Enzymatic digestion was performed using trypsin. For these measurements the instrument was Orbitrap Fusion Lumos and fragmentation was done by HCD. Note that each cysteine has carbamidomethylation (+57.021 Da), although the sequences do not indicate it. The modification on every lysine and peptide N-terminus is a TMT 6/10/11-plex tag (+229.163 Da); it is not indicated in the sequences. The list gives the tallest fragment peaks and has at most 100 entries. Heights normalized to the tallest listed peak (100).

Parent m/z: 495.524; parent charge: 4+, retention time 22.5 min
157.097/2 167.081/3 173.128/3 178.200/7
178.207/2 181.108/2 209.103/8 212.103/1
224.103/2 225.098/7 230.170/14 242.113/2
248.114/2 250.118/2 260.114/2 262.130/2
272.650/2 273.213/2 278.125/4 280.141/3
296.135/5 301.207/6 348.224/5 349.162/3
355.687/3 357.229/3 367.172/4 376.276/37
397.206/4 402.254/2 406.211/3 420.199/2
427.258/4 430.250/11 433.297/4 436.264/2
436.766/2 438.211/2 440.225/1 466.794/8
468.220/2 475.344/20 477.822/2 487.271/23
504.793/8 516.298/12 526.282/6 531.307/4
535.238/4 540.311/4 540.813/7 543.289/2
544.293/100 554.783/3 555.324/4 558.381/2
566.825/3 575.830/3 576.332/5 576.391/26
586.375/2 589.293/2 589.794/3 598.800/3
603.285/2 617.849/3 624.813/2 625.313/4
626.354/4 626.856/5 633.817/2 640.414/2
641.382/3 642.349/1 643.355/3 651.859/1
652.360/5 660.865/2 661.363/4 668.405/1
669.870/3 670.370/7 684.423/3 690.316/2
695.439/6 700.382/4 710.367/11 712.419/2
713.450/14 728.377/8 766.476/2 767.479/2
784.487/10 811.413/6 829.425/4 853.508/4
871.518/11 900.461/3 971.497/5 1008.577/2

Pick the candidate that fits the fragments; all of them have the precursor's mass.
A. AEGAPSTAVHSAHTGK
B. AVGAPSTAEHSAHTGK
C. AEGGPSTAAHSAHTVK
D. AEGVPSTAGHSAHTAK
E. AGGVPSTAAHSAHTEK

Option C: AEGGPSTAAHSAHTVK.

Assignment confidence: 99%
Fragment ions: y1 +K (376.276), y2 +V (475.344), y3 +T (576.391), y4 +H (713.450), y4^2 (357.229), y5 +A (784.487), y6 +S (871.518), y6^2 (436.264), y7 +H (1008.577), y7^2 (504.793), y8^2 +A (540.311), y9^2 +A (575.830), y10^2 +T (626.354), y11^2 +S (669.870), b1 +A (301.207), b2 +E (430.250), b3 +G (487.271), b4 +G (544.293), b6 +PS (728.377), b7 +T (829.425), b8 +A (900.461), b9 +A (971.497), b10^2 +H (554.783), b12^2 +SA (633.817), y3-18 (558.381), y4-18 (695.439), y4-18^2 (348.224), y5-18 (766.476), y6-18 (853.508), y6-18^2 (427.258), y8-18^2 (531.307), y9-18^2 (566.825), y11-18^2 (660.865), b4-18 (526.282), b6-18 (710.367), b7-18 (811.413), b11-18^2 (589.293), b12-18^2 (624.813), a1 (273.213), a2 (402.254), a4 (516.298), a6 (700.382), internal AH-28 (181.108), internal AH (209.103), internal GGP (212.103), internal GPS-18 (224.103), internal HS (225.098), internal GPS (242.113), internal AHS-18 (278.125), internal AAH (280.141), internal AHS (296.135), internal AAHS (367.172), intact tag (230.170), b12-18^2 13C (625.313), y10^2 13C (626.856)